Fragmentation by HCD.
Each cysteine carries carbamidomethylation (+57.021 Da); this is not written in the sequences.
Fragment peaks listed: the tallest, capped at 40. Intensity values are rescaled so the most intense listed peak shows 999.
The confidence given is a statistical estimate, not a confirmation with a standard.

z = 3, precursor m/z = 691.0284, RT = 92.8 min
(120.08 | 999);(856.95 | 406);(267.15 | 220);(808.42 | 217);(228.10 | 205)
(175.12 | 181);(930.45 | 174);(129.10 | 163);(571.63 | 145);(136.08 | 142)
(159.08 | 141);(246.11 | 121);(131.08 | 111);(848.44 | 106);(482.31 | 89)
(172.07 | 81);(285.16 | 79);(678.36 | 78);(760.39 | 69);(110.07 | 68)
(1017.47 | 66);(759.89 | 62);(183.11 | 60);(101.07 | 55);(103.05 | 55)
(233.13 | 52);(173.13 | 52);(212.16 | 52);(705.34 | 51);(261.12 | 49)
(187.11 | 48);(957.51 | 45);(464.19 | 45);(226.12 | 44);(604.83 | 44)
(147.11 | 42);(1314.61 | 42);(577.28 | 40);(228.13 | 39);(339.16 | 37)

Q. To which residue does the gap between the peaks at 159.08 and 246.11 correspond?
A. They sit 87.03 apart, and that matches serine (S) (residue mass 87.03).

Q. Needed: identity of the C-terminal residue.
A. Arginine, R.

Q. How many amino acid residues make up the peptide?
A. Length: 19 residues.

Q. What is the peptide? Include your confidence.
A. SASLPPYFSQGPSNRPPIR - 99%

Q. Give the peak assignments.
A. 101.07: Q immonium, 120.08: F immonium, 131.08: a2, 136.08: Y immonium, 159.08: b2, 175.12: y1, 228.10: b3-H2O, 233.13: internal PY-CO, 246.11: b3, 261.12: internal PY, 482.31: y4, 604.83: y11^2, 678.36: y12^2, 759.89: y13^2, 760.39: y13^2+i, 808.42: y14^2, 848.44: y15-NH3^2, 856.95: y15^2

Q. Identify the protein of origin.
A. Lymphocyte cytosolic protein 2 (LCP2, Q13094), residues 374 to 392.